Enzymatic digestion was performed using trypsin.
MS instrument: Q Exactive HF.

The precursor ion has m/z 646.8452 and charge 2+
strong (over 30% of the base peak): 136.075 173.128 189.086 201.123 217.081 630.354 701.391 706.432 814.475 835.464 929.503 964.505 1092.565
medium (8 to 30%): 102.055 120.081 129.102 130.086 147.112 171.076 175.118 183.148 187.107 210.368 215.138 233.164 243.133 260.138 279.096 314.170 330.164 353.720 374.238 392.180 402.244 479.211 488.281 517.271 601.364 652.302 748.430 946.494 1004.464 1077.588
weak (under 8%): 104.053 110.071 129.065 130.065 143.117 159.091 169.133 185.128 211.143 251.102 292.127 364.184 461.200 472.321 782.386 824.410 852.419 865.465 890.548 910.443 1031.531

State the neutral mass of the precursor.
In daltons, 1291.676, from (m/z − 1.00728) × 2.

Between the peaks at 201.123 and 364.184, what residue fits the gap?
Delta = 163.061; match: tyrosine (Y) (residue mass 163.063).

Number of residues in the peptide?
It has 11 residues.

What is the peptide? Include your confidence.
SLYDIAIDLNR [0.99]

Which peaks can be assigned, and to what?
  136.075 Y immonium
  173.128 a2
  175.118 y1
  185.128 internal IA
  201.123 b2
  251.102 internal YD-CO
  279.096 internal YD
  364.184 b3
  392.180 internal LYD
  402.244 y3
  461.200 b4-H2O
  479.211 b4
  517.271 y4
  630.354 y5
  701.391 y6
  814.475 y7
  929.503 y8
  1092.565 y9